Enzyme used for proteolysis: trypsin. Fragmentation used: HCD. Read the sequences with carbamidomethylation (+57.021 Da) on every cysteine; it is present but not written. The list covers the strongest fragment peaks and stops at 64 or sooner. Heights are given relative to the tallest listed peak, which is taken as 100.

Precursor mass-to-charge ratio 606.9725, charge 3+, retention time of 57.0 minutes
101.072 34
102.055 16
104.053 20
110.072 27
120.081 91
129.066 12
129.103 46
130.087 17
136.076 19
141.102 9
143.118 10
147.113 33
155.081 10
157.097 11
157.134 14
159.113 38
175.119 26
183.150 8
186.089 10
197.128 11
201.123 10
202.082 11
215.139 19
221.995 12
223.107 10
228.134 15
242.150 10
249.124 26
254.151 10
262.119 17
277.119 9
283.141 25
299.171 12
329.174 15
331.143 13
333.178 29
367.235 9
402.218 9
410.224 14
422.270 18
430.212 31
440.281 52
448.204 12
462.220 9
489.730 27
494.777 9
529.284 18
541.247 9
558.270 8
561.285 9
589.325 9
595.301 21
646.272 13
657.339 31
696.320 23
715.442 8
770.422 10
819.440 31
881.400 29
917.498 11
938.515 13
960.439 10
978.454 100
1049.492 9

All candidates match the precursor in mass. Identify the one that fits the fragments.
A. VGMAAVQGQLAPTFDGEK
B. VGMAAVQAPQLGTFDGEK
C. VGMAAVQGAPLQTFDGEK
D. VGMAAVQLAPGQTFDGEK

D, which is VGMAAVQLAPGQTFDGEK. b and y ions matched in the spectrum: 8 for A, 8 for B, 8 for C and 14 for D.

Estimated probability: 0.99
Annotation: 101.072 -> imm. Q, 102.055 -> imm. E, 104.053 -> imm. M, 120.081 -> imm. F, 129.103 -> a2, 130.087 -> y1-NH3, 147.113 -> y1, 155.081 -> int(PG), 157.097 -> b2, 186.089 -> int(GQ), 228.134 -> int(VQ), 242.150 -> int(QL), 249.124 -> int(TF), 283.141 -> int(PGQ), 299.171 -> int(AVQ), 331.143 -> int(GMAA), 333.178 -> y3, 402.218 -> a5, 430.212 -> b5, 448.204 -> y4, 489.730 -> y9^2, 529.284 -> b6, 657.339 -> b7, 696.320 -> y6, 770.422 -> b8, 881.400 -> y8, 938.515 -> b10, 960.439 -> y9-H2O, 978.454 -> y9, 1049.492 -> y10